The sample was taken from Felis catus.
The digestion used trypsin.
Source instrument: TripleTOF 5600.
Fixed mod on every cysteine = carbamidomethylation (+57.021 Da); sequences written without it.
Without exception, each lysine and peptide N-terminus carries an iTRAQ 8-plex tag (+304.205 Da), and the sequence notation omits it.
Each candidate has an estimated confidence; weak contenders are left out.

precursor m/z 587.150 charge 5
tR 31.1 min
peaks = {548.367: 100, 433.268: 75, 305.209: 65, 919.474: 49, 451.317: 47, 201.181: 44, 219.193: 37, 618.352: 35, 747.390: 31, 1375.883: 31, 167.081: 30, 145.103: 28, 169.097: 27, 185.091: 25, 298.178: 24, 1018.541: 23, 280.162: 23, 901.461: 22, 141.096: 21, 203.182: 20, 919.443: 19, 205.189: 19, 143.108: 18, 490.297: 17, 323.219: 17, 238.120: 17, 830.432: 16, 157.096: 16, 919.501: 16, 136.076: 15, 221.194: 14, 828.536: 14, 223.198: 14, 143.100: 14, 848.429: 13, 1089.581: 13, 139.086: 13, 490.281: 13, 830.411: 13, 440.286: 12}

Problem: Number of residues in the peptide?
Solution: The peptide has 20 residues.

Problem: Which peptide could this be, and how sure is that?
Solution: QGQETAVAPSLVAPALNKPK
Confidence in the match: high

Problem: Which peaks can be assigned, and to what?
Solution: 157.096 [int PS-CO] | 167.081 [int PS-H2O] | 169.097 [int AP] | 185.091 [int PS] | 305.209 [whole tag] | 433.268 [b1+] | 451.317 [y1+] | 490.297 [b2+] | 548.367 [y2+] | 618.352 [b3+] | 747.390 [b4+] | 830.432 [b5-H2O+] | 848.429 [b5+] | 901.461 [b6-H2O+] | 919.474 [b6+] | 1018.541 [b7+] | 1089.581 [b8+] | 1375.883 [y7+]